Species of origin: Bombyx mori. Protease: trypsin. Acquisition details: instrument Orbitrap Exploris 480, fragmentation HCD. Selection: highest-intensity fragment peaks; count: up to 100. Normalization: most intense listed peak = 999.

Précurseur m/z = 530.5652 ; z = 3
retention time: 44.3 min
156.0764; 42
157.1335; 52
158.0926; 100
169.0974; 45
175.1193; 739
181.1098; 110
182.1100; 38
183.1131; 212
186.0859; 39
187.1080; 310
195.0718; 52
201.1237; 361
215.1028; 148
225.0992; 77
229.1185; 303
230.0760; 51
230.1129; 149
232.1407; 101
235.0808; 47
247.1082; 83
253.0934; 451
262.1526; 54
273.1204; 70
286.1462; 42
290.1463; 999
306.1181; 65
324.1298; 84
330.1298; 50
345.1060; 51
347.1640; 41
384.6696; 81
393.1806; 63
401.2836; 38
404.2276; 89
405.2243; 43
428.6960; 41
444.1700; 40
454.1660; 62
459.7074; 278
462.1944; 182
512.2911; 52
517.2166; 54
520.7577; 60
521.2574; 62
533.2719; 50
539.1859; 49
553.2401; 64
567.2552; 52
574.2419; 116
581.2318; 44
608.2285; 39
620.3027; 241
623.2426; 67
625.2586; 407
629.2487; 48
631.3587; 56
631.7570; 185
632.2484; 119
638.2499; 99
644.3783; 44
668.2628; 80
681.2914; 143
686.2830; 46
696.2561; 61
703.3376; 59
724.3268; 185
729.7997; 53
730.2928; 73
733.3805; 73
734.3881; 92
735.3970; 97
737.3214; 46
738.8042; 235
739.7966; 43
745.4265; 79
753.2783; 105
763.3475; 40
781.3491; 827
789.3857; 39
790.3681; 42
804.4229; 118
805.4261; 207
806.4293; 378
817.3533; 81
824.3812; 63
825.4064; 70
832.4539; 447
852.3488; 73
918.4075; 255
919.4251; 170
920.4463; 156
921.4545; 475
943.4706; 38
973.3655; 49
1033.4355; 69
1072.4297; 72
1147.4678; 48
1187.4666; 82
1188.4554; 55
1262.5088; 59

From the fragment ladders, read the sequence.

At charge 3+, a precursor m/z of 530.5652 gives a neutral mass of 1588.674 Da.

y ladder (C-terminus first), start = water + proton (19.018):
y1 175.1193: +156.1015 = R
y2 290.1463: +115.0270 = D
y4 462.1944: +172.0481 = tentatively D + G, order unknown
y5 625.2586: +163.0642 = Y
y6 724.3268: +99.0682 = V
y7 781.3491: +57.0223 = G
y8 918.4075: +137.0584 = H
y9 1033.4355: +115.0280 = D
y10 1147.4678: +114.0323 = N
y11 1262.5088: +115.0410 = D
Difference between MH+ and the last y ion: 327.17 = a gap, left open

What the steps support is [gap 327.17]DNDHGVY[gap 172.0481]DR; they leave the rest open.

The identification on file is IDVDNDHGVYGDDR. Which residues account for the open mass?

- IDV: calculated 327.179, observed 327.17
- GD: calculated 172.048, observed 172.0481
Its calculated mass is 1588.675 Da, and the precursor gives 1588.674.

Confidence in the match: 99%
Ions assigned: {"158.0926": "y1-NH3", "175.1193": "y1", "187.1080": "int DV-CO", "201.1237": "a2", "215.1028": "int DV", "225.0992": "int DH-CO", "229.1185": "b2", "230.0760": "int DN", "253.0934": "int DH", "273.1204": "y2-NH3", "290.1463": "y2", "330.1298": "int DVD", "345.1060": "int DND", "444.1700": "int DVDN", "459.7074": "y8^2", "462.1944": "y4", "517.2166": "y9^2", "574.2419": "y10^2", "608.2285": "y5-NH3", "623.2426": "y11-NH3^2", "625.2586": "y5", "631.7570": "y11^2", "681.2914": "y12^2", "724.3268": "y6", "729.7997": "y13-H2O^2", "730.2928": "y13-NH3^2", "738.8042": "y13^2", "781.3491": "y7", "918.4075": "y8", "1033.4355": "y9", "1147.4678": "y10", "1262.5088": "y11"}